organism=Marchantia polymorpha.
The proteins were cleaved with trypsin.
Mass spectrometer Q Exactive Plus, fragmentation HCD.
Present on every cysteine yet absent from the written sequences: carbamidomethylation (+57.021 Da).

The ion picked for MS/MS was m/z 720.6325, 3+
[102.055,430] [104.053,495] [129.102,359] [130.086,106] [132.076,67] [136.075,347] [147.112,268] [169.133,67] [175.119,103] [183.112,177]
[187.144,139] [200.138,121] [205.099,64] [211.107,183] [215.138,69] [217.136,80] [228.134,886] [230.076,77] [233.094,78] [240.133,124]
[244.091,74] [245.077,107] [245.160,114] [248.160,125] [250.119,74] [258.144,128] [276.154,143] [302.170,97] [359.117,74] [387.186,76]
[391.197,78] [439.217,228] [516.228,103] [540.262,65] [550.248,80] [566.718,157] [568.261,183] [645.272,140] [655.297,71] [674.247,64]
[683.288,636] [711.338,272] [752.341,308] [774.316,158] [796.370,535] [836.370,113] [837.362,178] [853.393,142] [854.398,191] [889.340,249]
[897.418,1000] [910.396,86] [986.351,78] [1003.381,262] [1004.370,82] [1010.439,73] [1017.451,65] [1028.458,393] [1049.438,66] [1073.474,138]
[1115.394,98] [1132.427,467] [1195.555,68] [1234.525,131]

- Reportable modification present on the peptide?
  Negative.

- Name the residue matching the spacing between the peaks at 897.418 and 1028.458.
  Delta = 131.040; match: methionine (M) (residue mass 131.040).

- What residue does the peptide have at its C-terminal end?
  The residue is lysine (K).

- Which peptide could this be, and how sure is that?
  KEEEEEDNEMTLDEYEK (prob. 99%)

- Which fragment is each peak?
  102.055 -> E immonium, 104.053 -> M immonium, 129.102 -> y1-H2O, 130.086 -> y1-NH3, 136.075 -> Y immonium, 147.112 -> y1, 187.144 -> int. TL-CO, 205.099 -> int. MT-CO, 211.107 -> y3-H2O²⁺, 215.138 -> int. TL, 230.076 -> int. DN, 233.094 -> int. MT, 240.133 -> b2-H2O, 244.091 -> int. NE, 245.077 -> int. ED, 258.144 -> b2, 276.154 -> y2, 359.117 -> int. EDN, 387.186 -> b3, 439.217 -> y3, 516.228 -> b4, 550.248 -> y4-H2O, 566.718 -> b9²⁺, 568.261 -> y4, 645.272 -> b5, 674.247 -> b11-NH3²⁺, 683.288 -> y5, 774.316 -> b6, 796.370 -> y6, 889.340 -> b7, 897.418 -> y7, 986.351 -> b8-NH3, 1003.381 -> b8, 1010.439 -> y8-H2O, 1028.458 -> y8, 1115.394 -> b9-NH3, 1132.427 -> b9

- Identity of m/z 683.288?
  m/z 683.288 = y5; the last 5 residues (DEYEK), charge 1+.

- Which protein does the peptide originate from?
  Hyaluronan/mRNA-binding protein domain-containing protein (AXG93_402s1140, A0A176WDL4), residues 319 to 335; it is shared, with other genes numbering 1.

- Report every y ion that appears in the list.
  y1, y2, y3, y4, y5, y6, y7 and y8.

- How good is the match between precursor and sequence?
  Theory gives m/z 720.6318; the error is then +1.0 ppm.